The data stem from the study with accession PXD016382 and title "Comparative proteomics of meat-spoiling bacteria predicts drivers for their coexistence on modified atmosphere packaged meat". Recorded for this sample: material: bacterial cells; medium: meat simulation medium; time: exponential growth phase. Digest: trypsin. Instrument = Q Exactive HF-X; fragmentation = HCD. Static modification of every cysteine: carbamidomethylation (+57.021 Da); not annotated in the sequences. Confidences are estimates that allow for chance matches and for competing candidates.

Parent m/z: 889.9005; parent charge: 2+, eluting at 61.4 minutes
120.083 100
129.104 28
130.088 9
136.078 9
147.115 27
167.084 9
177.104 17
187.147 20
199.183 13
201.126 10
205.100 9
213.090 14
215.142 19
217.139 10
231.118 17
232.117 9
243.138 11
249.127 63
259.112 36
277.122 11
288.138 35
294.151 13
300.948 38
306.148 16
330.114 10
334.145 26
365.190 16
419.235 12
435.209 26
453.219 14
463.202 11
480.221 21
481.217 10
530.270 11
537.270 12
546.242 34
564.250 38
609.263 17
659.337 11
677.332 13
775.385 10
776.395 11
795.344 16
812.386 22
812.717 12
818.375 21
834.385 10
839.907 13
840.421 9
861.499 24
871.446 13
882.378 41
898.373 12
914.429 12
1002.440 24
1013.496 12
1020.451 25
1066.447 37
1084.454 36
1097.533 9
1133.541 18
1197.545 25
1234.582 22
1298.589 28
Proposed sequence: EFGFTLW(ox)SWEDAM(ox)K 75% or none of these 25%
Ions assigned:
120.083  imm. F
129.104  y1-18
130.088  y1-17
147.115  y1
177.104  internal FG-28
187.147  internal TL-28
205.100  internal FG
215.142  internal TL
249.127  a2
259.112  b2-18
277.122  b2
294.151  y2
306.148  a3
334.145  b3
365.190  y3
419.235  internal GFTL
453.219  a4
463.202  b4-18
480.221  y4
481.217  b4
564.250  b5-18
609.263  y5
677.332  b6-18
795.344  y6
818.375  y7-64
882.378  y7
1020.451  y8-64
1066.447  y8-18
1084.454  y8
1133.541  y9-64
1197.545  y9
1298.589  y10